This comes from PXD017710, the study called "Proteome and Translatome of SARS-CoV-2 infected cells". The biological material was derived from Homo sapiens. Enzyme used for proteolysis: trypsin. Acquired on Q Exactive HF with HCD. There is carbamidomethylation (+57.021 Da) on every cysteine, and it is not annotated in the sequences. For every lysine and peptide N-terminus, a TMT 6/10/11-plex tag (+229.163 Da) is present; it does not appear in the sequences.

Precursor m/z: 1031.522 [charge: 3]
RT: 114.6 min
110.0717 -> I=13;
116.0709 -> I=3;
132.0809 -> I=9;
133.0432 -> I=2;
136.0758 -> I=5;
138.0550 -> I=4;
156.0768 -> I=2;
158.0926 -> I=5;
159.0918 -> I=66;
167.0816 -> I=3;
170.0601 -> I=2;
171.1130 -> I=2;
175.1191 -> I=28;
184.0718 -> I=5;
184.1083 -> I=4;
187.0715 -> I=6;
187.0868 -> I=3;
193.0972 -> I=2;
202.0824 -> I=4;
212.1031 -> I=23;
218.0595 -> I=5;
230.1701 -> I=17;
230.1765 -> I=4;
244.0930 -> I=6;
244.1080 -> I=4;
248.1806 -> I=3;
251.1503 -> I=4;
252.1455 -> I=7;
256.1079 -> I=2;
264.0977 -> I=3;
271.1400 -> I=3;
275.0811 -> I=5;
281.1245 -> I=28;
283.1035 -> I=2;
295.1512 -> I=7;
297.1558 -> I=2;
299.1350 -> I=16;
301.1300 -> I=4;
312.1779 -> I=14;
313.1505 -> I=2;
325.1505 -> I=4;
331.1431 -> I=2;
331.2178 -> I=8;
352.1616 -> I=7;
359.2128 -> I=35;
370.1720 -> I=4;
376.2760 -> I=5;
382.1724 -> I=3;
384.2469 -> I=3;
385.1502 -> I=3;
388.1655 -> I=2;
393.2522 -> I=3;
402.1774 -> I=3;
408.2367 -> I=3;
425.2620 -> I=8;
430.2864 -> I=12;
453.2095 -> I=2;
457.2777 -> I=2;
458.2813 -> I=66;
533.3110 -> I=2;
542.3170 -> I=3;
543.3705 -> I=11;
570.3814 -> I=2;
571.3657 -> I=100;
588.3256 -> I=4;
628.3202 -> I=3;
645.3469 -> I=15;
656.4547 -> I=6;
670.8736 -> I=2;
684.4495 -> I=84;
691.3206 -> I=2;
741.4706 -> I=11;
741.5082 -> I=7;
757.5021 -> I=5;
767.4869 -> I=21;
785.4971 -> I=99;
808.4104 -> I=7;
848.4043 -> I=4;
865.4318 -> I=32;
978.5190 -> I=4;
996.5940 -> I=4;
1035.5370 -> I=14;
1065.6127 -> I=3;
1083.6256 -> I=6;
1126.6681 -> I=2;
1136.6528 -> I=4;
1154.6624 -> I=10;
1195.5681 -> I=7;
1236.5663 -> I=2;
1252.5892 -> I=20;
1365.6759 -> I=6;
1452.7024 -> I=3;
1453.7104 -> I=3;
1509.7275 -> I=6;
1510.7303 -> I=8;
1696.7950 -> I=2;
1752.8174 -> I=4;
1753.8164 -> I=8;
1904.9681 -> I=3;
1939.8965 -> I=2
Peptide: EVIITPNSAWGGEGSLGCGIGYGYLHR
ID confidence: 99%
Explained intensity: 88%
Cleavages seen: 24 of 26
Protein: Golgi reassembly-stacking protein 2 (GORASP2, Q9H8Y8)
Protein positions: 175-201
Observed mass: 3091.544 Da
Ion assignments: y1+ at 175.1191 | y2+ at 312.1779 | y3+ at 425.2620 | y4+ at 588.3256 | y5+ at 645.3469 | y6+ at 808.4104 | y7+ at 865.4318 | y8+ at 978.5190 | y9+ at 1035.5370 | y10+ at 1195.5681 | y11+ at 1252.5892 | y12+ at 1365.6759 | y13+ at 1452.7024 | y14+ at 1509.7275 | y16++ at 848.4043 | y17+ at 1752.8174 | b1+ at 359.2128 | b2+ at 458.2813 | b3+ at 571.3657 | b4+ at 684.4495 | b5+ at 785.4971 | b7+ at 996.5940 | b8+ at 1083.6256 | b9+ at 1154.6624 | y1-NH3+ at 158.0926 | y2-NH3+ at 295.1512 | y3-NH3+ at 408.2367 | y5-NH3+ at 628.3202 | b5-H2O+ at 767.4869 | b8-H2O+ at 1065.6127 | b9-H2O+ at 1136.6528 | a1+ at 331.2178 | a2+ at 430.2864 | a3+ at 543.3705 | a4+ at 656.4547 | a5+ at 757.5021 | a9+ at 1126.6681 | internal-LG at 171.1130 | internal-NS-H2O at 184.0718 | internal-PN-CO at 184.1083 | internal-GE at 187.0715 | internal-NS at 202.0824 | internal-PN at 212.1031 | internal-GC at 218.0595 | internal-GGE at 244.0930 | internal-WG at 244.1080 | internal-LH at 251.1503 | internal-GCG at 275.0811 | internal-PNS-H2O at 281.1245 | internal-PNS at 299.1350 | internal-WGG at 301.1300 | internal-TPN at 313.1505 | internal-LGC at 331.1431 | internal-PNSA at 370.1720 | internal-LGCG at 388.1655 | internal-SAWG at 402.1774 | immonium H at 110.0717 | immonium C(cam) at 133.0432 | immonium Y at 136.0758 | immonium W at 159.0918 | tag ion at 230.1701 | y13+ isotope at 1453.7104 | y14+ isotope at 1510.7303 | y17+ isotope at 1753.8164